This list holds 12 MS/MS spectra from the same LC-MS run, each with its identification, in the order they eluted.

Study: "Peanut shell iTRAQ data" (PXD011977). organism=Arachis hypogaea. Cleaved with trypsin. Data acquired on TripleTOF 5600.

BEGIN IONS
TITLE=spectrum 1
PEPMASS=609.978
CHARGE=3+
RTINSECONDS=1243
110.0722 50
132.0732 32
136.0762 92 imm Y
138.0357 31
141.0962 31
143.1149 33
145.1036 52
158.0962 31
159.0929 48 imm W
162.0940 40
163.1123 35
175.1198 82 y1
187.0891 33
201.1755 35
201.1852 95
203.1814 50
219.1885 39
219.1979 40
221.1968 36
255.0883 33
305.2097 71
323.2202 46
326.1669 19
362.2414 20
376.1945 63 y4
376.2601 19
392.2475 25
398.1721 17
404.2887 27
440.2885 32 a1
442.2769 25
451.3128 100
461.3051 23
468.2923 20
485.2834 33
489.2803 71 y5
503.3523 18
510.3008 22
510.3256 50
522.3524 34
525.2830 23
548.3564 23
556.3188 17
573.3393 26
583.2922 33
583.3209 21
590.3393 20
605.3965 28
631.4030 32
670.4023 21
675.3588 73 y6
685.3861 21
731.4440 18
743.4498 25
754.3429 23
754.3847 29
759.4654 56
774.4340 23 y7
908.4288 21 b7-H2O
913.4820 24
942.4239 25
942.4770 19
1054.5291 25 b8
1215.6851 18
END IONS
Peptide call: [iTRAQ8plex]-YDGGGATQVWLGSGR (90%)
Monoisotopic mass: 1826.9218 Da
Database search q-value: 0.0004
Order not shown by the fragments: Y1-Q8, G12-G14

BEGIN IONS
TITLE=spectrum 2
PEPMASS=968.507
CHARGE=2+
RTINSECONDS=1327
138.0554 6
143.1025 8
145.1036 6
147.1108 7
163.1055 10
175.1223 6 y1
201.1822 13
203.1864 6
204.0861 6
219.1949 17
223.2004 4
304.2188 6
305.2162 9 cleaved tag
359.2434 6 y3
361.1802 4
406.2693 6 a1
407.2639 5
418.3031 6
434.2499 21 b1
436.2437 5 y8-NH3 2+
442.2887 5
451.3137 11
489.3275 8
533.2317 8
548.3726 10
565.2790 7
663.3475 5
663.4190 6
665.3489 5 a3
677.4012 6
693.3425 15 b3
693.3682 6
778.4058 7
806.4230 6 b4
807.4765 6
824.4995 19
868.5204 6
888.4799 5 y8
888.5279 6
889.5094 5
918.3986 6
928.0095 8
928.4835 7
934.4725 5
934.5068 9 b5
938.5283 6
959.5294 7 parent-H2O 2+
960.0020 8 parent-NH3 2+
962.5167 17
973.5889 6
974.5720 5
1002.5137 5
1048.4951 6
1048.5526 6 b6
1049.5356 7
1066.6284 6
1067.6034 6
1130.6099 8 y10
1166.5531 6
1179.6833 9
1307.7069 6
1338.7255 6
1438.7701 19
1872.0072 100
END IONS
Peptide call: [iTRAQ8plex]-EMQIQNPTAIM[Oxidation]IAR (99%)
Monoisotopic mass: 1935.0225 Da
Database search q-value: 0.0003
From protein: T-complex protein 1 subunit zeta (Ahy_A04g017088, A0A445D9Y2)
Location: 65-78
Order not shown by the fragments: M2-Q3, P7-M11, I12-A13

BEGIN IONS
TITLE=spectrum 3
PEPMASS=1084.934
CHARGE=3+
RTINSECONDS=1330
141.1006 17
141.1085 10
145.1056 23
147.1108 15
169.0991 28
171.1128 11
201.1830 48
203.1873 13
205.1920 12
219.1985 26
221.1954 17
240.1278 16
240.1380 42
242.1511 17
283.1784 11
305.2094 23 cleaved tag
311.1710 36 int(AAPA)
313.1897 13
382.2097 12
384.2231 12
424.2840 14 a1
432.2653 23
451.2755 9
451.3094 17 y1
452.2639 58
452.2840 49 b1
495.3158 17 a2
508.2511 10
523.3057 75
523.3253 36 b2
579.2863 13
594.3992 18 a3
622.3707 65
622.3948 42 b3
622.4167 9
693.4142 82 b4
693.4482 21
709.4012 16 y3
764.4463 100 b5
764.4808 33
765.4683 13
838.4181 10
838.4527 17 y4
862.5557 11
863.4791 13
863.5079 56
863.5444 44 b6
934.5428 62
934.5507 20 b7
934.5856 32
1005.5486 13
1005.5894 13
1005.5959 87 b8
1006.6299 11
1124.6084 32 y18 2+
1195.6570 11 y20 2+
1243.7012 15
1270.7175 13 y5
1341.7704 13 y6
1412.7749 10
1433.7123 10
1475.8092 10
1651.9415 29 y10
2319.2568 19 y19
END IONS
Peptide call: [iTRAQ8plex]-FAVAAVAAPAAATGGAPAAAAK[iTRAQ8plex]EEEK[iTRAQ8plex] (99%)
Monoisotopic mass: 3251.8282 Da
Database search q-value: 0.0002
From protein: 60S acidic ribosomal protein P0 (Ahy_B06g085769, A0A444YVI6)
Location: 278-303
Order not shown by the fragments: P9-A16, P17-A20

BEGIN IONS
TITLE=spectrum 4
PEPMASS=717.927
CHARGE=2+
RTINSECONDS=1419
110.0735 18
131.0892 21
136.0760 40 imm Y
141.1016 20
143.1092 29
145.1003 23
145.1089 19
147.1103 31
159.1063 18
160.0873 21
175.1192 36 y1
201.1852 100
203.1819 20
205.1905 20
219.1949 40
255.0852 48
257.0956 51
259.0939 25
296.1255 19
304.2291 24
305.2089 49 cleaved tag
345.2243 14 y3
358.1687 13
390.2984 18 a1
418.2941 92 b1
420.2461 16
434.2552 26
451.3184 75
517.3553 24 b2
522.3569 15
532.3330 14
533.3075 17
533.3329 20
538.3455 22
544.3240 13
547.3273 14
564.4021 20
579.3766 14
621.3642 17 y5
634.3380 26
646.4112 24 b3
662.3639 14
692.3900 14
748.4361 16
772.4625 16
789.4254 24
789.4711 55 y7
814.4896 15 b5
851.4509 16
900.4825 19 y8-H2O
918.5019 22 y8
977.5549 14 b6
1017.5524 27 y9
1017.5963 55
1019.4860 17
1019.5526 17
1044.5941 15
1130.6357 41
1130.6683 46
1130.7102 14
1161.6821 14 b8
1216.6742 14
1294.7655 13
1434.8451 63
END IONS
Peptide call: [iTRAQ8plex]-LVEPAYIAVR (99%)
Monoisotopic mass: 1433.8549 Da
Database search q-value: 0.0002
Order not shown by the fragments: P4-A5

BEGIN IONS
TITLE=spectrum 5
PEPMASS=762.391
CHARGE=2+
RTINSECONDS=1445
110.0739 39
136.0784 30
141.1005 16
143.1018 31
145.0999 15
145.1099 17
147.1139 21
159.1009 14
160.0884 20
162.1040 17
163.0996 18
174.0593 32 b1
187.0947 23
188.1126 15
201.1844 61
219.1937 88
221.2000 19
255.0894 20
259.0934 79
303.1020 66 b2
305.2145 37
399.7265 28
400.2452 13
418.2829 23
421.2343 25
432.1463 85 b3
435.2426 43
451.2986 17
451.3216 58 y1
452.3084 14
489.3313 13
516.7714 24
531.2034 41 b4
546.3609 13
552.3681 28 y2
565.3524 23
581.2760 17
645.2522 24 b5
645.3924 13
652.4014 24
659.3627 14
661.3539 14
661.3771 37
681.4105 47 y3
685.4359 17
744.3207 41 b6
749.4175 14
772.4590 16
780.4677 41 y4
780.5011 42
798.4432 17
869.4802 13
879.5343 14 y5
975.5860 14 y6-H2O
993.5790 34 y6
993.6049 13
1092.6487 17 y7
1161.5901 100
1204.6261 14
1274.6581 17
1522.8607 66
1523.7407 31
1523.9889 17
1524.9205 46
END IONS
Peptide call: [Acetyl]-MEEVNVVETK[iTRAQ8plex] (99%)
Monoisotopic mass: 1522.7856 Da
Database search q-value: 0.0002
From protein: CMP/dCMP-type deaminase domain-containing protein (Ahy_A01g000564, A0A445EKI3)
Location: 1-10
Order not shown by the fragments: none

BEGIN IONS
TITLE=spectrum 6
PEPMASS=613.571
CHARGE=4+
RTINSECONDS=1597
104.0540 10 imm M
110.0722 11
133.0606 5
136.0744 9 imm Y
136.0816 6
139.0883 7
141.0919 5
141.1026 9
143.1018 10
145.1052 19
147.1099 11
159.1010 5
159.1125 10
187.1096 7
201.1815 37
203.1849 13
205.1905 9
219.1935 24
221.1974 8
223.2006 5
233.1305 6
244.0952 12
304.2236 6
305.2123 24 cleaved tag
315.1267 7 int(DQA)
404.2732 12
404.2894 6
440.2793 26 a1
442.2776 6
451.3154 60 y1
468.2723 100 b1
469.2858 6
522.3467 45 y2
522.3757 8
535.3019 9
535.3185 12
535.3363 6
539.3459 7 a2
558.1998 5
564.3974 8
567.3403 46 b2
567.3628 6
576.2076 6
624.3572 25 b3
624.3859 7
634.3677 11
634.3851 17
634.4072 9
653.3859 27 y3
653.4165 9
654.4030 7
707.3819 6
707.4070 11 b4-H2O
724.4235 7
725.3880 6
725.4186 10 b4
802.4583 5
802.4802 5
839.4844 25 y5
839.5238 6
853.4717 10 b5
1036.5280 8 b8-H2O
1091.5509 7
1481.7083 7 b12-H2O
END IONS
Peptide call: [iTRAQ8plex]-YVGTQSGGMDQAISVMAK[iTRAQ8plex] (99%)
Monoisotopic mass: 2450.2759 Da
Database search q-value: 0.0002
Order not shown by the fragments: S6-I13, S14-V15

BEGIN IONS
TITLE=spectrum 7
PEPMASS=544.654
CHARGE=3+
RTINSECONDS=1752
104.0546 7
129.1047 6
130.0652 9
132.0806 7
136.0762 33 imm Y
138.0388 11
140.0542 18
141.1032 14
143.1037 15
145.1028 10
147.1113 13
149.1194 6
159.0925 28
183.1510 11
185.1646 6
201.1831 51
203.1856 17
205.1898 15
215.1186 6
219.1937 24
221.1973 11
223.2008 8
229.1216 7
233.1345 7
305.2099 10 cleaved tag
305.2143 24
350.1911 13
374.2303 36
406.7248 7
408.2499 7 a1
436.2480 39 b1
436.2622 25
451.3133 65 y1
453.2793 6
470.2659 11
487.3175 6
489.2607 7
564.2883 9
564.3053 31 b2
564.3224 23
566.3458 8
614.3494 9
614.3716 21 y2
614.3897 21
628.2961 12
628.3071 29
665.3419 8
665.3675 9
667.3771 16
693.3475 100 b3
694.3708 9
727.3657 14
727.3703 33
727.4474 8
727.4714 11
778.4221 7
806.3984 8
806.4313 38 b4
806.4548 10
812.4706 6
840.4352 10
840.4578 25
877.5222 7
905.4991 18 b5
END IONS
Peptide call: [iTRAQ8plex]-MQELVLYK[iTRAQ8plex] (99%)
Monoisotopic mass: 1630.9578 Da
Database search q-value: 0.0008
Order not shown by the fragments: none

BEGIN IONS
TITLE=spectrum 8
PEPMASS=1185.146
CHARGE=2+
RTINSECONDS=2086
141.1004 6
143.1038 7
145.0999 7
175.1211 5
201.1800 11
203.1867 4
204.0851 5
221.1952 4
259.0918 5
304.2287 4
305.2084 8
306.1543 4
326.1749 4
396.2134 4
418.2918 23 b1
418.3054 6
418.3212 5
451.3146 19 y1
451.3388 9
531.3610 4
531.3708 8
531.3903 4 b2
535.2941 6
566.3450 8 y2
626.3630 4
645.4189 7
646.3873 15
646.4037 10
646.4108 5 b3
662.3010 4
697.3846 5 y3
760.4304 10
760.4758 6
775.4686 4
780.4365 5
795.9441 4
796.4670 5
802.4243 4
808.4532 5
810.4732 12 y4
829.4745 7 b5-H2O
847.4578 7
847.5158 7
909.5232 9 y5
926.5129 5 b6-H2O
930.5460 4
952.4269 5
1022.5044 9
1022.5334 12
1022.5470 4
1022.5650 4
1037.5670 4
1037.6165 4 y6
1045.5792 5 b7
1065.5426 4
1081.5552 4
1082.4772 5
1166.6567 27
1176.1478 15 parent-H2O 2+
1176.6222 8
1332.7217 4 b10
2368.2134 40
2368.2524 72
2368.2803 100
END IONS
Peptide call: [iTRAQ8plex]-LIDNSPTTSVQVLMDK[iTRAQ8plex] (99%)
Monoisotopic mass: 2368.3133 Da
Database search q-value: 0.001
From protein: PROP1-like PPR domain-containing protein (Ahy_A06g026902, A0A445CM17)
Location: 145-160
Order not shown by the fragments: N4-T7, T8-V10

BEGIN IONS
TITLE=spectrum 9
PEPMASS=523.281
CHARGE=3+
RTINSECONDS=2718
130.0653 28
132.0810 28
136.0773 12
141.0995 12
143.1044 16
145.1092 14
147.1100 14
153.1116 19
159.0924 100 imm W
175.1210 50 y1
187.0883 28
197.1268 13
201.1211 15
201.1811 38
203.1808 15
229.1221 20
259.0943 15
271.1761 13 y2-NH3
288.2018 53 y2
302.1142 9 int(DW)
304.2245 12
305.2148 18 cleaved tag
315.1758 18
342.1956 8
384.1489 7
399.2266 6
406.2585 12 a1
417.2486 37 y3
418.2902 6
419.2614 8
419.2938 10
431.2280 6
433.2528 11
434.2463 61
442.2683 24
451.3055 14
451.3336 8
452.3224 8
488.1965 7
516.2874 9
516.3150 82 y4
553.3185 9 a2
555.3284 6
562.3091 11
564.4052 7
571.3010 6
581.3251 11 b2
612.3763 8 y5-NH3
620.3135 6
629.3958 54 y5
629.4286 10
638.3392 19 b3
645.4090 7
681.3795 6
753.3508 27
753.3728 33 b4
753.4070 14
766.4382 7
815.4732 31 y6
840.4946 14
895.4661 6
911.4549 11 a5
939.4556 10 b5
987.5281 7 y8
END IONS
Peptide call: [iTRAQ8plex]-EFGDWLVEIR (99%)
Monoisotopic mass: 1566.8349 Da
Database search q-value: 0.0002
From protein: Exocyst complex component (Ahy_B06g080558, A0A444YID2)
Location: 206-215
Order not shown by the fragments: E1-F2

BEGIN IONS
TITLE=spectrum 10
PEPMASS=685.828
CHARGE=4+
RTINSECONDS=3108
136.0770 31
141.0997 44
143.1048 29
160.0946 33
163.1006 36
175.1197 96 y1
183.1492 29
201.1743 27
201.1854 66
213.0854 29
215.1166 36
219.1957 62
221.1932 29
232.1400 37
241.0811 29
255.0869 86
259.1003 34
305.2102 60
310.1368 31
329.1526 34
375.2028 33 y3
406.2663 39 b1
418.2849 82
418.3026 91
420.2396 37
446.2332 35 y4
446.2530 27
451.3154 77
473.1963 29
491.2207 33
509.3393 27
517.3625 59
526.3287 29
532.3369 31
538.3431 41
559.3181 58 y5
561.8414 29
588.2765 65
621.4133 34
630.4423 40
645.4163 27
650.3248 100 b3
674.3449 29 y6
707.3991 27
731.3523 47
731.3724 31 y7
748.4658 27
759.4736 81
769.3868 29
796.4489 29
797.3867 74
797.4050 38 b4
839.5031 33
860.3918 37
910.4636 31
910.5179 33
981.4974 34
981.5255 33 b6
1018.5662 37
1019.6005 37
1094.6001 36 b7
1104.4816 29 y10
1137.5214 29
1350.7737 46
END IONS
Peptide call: [iTRAQ8plex]-TEDFLAIVEEGQDEEGDLAAER (99%)
Monoisotopic mass: 2739.3030 Da
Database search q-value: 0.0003
Order not shown by the fragments: E2-D3, L5-A6, V8-Q12, D13-E15, A20-E21

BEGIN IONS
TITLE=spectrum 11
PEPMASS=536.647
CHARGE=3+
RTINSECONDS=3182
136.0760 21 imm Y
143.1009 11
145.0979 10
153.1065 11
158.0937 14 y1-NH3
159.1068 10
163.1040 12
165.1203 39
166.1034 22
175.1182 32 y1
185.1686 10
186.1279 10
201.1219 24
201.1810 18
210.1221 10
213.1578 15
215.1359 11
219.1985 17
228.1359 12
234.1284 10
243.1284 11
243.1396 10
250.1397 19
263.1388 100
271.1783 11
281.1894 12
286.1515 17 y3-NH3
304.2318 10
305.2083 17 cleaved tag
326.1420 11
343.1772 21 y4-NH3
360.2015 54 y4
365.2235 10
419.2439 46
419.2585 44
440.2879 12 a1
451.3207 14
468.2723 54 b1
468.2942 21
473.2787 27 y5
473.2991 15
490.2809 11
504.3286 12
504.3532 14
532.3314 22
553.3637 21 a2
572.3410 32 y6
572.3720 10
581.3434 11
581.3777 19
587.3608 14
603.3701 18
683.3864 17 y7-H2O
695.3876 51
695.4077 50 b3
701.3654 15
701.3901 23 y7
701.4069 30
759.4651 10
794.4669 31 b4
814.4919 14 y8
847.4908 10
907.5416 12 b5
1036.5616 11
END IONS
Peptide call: [iTRAQ8plex]-YLNVLEVLGGAR (99%)
Monoisotopic mass: 1606.9349 Da
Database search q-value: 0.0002
Order not shown by the fragments: L2-N3, G9-A11

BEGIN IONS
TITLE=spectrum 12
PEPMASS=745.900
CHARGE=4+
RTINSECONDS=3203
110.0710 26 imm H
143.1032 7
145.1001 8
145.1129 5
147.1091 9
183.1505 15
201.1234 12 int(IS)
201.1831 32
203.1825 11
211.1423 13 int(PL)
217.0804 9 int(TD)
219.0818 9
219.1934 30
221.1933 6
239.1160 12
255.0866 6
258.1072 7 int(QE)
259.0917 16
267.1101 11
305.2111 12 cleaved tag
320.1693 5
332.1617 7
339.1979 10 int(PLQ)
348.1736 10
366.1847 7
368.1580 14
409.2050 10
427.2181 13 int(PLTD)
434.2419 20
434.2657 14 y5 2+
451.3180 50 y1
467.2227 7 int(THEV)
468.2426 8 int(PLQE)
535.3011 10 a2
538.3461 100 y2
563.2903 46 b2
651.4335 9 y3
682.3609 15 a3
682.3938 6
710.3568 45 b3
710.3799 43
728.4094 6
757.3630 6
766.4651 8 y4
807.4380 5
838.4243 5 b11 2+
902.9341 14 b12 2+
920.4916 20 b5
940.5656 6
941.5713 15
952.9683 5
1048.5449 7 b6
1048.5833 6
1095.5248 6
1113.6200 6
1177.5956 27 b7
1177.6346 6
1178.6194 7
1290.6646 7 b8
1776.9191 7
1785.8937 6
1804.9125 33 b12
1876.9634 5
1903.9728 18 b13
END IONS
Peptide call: [iTRAQ8plex]-EEFPLQELFTHEVPLTDISK[iTRAQ8plex] (99%)
Monoisotopic mass: 2979.6055 Da
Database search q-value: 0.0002
Order not shown by the fragments: E1-E2, P4-L5, F9-H11, P14-L15